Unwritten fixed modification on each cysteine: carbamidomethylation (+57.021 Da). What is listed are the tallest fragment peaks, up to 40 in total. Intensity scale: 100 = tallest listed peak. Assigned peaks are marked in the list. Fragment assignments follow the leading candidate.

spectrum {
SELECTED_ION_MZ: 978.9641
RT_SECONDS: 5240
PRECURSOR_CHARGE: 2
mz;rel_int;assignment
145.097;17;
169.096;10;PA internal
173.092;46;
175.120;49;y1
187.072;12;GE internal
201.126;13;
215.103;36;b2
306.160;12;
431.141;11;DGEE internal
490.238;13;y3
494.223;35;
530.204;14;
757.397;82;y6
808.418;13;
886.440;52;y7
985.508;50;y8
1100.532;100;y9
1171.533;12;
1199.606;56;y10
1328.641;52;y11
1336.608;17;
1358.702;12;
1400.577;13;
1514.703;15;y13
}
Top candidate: VDIDGEEVDVEPAVWER
Confidence: very strong
Mods: none; Error: +1.2 ppm; Share of listed intensity explained: 72%; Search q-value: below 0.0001

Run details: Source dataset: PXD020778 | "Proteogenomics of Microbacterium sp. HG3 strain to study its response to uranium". Material from Microbacterium sp. was analysed. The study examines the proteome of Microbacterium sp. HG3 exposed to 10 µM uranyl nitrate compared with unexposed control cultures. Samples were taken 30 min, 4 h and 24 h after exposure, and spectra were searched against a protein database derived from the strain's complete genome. Protease used: trypsin. Instrument | Q Exactive HF.